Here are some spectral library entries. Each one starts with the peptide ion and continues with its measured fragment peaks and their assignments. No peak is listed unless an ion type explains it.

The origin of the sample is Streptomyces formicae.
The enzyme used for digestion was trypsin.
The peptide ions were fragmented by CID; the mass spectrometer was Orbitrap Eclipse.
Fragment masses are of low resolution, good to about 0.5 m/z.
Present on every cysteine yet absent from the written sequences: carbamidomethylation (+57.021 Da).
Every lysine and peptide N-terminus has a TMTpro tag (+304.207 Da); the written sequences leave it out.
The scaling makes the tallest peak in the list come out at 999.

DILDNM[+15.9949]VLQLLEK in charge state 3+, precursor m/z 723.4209
738.5 = 999 = b10²⁺ | 580.4 = 465 = y2 | 794.9 = 405 = b11²⁺ | 451.3 = 362 = y1 | 693.5 = 195 = y3 | 617.9 = 170 = b8²⁺ |
561.3 = 155 = b7²⁺ | 682.0 = 142 = b9²⁺ | 859.5 = 113 = b12²⁺ | 452.3 = 89 = y1 iso1 | 511.8 = 79 = b6²⁺ | 581.4 = 70 = y2 iso1 |
806.5 = 61 = y4 | 1234.7 = 49 = b8 | 694.4 = 44 = y3 iso1 | 675.3 = 42 = y3-H2O | 1121.6 = 41 = b7 | 934.6 = 32 = y5
Probability correct: 0.99